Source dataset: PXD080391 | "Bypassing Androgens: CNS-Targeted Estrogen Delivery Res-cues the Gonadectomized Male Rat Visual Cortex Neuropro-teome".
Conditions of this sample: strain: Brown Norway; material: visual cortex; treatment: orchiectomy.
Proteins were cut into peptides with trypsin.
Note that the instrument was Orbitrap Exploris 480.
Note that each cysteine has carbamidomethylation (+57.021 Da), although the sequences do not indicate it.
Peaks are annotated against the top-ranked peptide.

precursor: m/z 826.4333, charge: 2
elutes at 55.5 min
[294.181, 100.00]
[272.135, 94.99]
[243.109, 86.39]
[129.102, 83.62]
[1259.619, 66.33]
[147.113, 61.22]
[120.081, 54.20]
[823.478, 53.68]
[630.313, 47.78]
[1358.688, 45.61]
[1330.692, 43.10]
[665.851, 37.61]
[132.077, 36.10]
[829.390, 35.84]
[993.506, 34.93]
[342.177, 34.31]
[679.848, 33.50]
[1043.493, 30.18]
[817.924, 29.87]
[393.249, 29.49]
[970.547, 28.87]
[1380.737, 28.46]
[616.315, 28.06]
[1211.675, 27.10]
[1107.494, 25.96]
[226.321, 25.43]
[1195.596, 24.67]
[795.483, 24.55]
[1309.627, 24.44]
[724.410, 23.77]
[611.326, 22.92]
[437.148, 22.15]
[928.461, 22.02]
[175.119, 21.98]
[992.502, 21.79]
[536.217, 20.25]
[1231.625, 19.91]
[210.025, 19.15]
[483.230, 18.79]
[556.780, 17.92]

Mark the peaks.
294.181	y2
272.135	b2
129.102	y1-H2O
1259.619	b10
147.113	y1
120.081	imm F
823.478	b7
630.313	b10²⁺
1358.688	b11
1330.692	a11
829.390	y6
679.848	b11²⁺
817.924	prec-NH3²⁺
393.249	y3
970.547	b8
1380.737	y11
795.483	a7
724.410	b6
611.326	b5
437.148	FCE internal
928.461	y7
536.217	VFCE internal
1231.625	a10
483.230	b4

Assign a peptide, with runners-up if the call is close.
RDPNKLVFCEVFK
How sure: very high

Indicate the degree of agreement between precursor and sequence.
Referenced to the computed m/z of 826.4349, the error is -1.9 ppm.

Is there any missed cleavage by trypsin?
2 found, after R1 and K5.

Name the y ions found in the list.
y1, y2, y3, y6, y7 and y11.

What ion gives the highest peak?
m/z: 294.181 | Ion: y2 | Description: the last 2 residues (FK), charge 1+